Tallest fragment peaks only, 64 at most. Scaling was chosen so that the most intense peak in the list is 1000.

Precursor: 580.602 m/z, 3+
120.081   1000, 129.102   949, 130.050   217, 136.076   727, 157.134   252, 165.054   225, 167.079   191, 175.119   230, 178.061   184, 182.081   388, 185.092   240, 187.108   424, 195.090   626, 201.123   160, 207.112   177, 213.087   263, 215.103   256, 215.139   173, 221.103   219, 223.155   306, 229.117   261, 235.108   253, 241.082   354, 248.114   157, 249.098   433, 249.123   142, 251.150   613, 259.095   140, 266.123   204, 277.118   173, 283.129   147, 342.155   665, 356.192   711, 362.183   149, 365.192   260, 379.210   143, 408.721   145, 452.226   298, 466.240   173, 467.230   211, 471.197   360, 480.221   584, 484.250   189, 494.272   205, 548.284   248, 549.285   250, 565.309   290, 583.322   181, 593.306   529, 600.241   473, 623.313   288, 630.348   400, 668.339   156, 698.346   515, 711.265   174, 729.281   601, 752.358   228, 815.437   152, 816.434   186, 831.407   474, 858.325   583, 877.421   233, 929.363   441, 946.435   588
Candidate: GHFEEEEAIDVQHLS
Probability correct: 99%
Modifications: none; Molecular formula: C75H110N20O28; Share of listed intensity explained: 38%; Bonds covered: 11 of 14; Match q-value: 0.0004; Cleavage: one end was not made by the enzyme; Stretches of unproven order: G1-H2, H13-S15
Assigned peaks: 356.19 [y3 +HLS], 484.25 [y4 +Q], 583.32 [y5 +V], 698.35 [y6 +D], 195.09 [b2 +GH], 342.16 [b3 +F], 471.20 [b4 +E], 600.24 [b5 +E], 729.28 [b6 +E], 858.33 [b7 +E], 929.36 [b8 +A], 201.12 [y2-H2O], 466.24 [y4-H2O], 565.31 [y5-H2O], 711.27 [b6-H2O], 365.19 [VQH internal], 379.21 [QHL internal], 480.22 [DVQH internal], 120.08 [immonium F]

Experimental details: The study profiles surface-exposed and secreted proteins of allergenic fungal conidia by trypsin shaving, comparing the Aspergillus fumigatus surface proteome across growth temperatures and germination stages, and extends the comparison to Alternaria alternata, Penicillium rubens and Cladosporium herbarum. Conditions of this sample: organism: Alternaria alternata; material: resting conidia. The digestion used trypsin. Acquisition instrument: Q Exactive.